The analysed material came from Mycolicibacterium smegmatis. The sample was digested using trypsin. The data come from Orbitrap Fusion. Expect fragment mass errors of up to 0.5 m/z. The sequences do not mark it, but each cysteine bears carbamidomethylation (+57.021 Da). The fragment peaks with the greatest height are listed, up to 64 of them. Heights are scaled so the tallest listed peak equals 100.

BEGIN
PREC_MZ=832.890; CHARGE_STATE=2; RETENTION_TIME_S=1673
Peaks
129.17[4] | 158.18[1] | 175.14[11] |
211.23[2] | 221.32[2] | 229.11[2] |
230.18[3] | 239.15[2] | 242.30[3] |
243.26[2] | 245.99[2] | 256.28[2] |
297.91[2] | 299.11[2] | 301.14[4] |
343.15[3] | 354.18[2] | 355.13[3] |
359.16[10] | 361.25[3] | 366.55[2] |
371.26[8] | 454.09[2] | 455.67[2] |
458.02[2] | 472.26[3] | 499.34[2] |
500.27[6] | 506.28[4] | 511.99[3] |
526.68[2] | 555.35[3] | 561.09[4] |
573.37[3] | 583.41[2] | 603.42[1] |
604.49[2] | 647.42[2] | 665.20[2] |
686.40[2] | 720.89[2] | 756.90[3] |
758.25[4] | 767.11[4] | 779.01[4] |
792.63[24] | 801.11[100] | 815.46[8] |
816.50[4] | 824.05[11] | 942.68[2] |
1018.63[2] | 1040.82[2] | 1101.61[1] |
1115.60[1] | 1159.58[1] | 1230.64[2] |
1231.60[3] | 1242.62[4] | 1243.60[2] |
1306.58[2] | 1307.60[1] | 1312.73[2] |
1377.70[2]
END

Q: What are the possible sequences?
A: RVDEM[Oxidation]PMTQSDIAR
Chance of being right: 0.95

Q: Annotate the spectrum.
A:
mz,ion
175.14,y1
824.05,prec-H2O++
359.16,y3
371.26,b3
500.27,b4
129.17,a1
343.15,a3
472.26,a4
1018.63,y9
239.15,b2-NH3
583.41,y10++
256.28,b2
647.42,b5
229.11,y2-NH3
1306.58,b11
354.18,b3-NH3
1307.60,b11 isotope

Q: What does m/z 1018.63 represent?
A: m/z: 1018.63 | Ion: y9 | Description: the last 9 residues (PMTQSDIAR), charge 1+

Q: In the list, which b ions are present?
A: b2, b3, b4, b5 and b11.

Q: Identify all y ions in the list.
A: y1, y3, y9 and y10.